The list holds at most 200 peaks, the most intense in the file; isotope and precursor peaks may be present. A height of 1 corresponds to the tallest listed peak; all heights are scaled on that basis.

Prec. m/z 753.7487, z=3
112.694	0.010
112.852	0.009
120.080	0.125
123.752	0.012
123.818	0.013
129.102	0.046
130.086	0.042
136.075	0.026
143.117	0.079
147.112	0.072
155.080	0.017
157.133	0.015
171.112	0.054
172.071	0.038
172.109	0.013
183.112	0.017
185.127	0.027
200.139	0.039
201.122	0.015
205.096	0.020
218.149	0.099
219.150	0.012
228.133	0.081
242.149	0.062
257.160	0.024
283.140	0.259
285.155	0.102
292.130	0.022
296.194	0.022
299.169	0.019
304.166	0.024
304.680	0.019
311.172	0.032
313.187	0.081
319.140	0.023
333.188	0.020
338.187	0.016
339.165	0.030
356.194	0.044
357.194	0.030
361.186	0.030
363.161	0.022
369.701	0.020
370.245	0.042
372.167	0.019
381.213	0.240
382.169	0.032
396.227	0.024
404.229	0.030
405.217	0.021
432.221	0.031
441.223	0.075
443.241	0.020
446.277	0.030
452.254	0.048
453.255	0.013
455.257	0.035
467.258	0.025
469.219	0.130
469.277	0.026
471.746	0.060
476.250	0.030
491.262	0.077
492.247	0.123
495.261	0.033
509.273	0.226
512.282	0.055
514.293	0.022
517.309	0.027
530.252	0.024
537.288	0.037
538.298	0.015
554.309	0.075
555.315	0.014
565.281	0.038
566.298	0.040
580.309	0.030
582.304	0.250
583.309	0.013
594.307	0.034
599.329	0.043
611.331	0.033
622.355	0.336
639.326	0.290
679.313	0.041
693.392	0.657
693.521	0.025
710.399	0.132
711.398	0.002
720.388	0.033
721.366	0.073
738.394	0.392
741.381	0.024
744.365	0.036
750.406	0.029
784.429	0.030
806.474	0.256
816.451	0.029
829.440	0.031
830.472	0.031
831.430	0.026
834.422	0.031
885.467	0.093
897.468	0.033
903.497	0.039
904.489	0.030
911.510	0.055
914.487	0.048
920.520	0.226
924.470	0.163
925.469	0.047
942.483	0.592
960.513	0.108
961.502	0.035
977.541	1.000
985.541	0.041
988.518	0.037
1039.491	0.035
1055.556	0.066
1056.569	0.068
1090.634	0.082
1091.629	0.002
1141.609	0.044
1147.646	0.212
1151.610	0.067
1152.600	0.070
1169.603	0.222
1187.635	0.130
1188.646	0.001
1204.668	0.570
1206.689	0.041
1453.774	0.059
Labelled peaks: 120.080 [immonium F]; 129.102 [y1-H2O]; 130.086 [y1-NH3]; 136.075 [immonium Y]; 143.117 [internal LG-CO]; 147.112 [y1]; 155.080 [b2]; 157.133 [internal LA-CO]; 171.112 [internal LG]; 172.071 [internal GN]; 185.127 [internal LA]; 200.139 [y2-H2O]; 201.122 [y2-NH3]; 205.096 [internal FG]; 218.149 [y2]; 228.133 [internal NL]; 242.149 [internal LQ]; 283.140 [b3]; 285.155 [internal LGN]; 292.130 [internal QY]; 299.169 [internal NLA]; 304.166 [internal GVF]; 313.187 [internal ALQ]; 356.194 [internal GNLA]; 357.194 [internal WLG]; 361.186 [internal GVFG]; 372.167 [internal GQW]; 381.213 [y3]; 441.223 [a4]; 452.254 [y8-NH3++]; 469.219 [b4]; 476.250 [internal ALQY]; 491.262 [y4-H2O]; 492.247 [y4-NH3]; 509.273 [y4]; 554.309 [a5]; 555.315 [a5 13C]; 565.281 [b5-NH3]; 582.304 [b5]; 583.309 [b5 13C]; 611.331 [a6]; 622.355 [y5]; 639.326 [b6]; 693.392 [y6]; 710.399 [a7]; 711.398 [a7 13C]; 720.388 [b7-H2O]; 721.366 [b7-NH3]; 738.394 [b7]; 806.474 [y7]; 885.467 [b8]; 903.497 [y8-NH3]; 914.487 [a9]; 920.520 [y8]; 924.470 [b9-H2O]; 925.469 [b9-H2O 13C]; 942.483 [b9]; 960.513 [y9-NH3]; 977.541 [y9]; 1090.634 [y10]; 1091.629 [y10 13C]; 1141.609 [a12]; 1147.646 [y11]; 1151.610 [b12-H2O]; 1169.603 [b12]; 1187.635 [y12-NH3]; 1188.646 [y12-NH3 13C]; 1204.668 [y12]
Candidate: PGQWLGVFGIGGLGNLALQYAK
Confidence in the match: 0.99
Lower-ranked matches: n/a
Modified residues: none
Theoretical neutral mass: 2258.2212 Da
Mass error: +1.4 ppm
Matched intensity: 82%
Backbone bonds with an ion: 20 of 21
Protein match: Alcohol dehydrogenase (adh, Q99W07)
Position in protein: 161-182
Protein's organism: Staphylococcus aureus

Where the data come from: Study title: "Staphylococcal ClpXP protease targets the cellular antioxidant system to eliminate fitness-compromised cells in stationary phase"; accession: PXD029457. Sample organism: Staphylococcus aureus. Cleaved with trypsin. The instrument was Orbitrap Fusion Lumos.